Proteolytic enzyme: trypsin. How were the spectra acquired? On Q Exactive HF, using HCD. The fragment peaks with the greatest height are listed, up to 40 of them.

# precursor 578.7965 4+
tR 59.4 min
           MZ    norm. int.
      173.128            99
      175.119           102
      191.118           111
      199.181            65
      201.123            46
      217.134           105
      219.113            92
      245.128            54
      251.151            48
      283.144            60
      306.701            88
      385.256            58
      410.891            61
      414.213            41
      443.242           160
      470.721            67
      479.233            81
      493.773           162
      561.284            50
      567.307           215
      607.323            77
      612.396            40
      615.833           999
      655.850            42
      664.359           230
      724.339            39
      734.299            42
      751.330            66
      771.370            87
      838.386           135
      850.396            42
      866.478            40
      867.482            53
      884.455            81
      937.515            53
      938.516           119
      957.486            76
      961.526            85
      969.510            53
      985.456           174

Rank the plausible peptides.
FYLHYNFPPFSTGEARPIR - 99%

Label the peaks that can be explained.
175.12 y1
385.26 y3
612.40 y5
306.70 y5++
493.77 y9++
567.31 y10++
615.83 y11++
410.89 y11+++
664.36 y12++
443.24 y12+++
561.28 b4
724.34 b5
838.39 b6
985.46 b7
969.51 y9-NH3
607.32 y11-NH3++
655.85 y12-NH3++
283.14 a2
217.13 internal FP-CO
245.13 internal FP
251.15 internal LH
414.21 internal YLH

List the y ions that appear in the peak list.
y1, y3, y5, y9, y10, y11 and y12.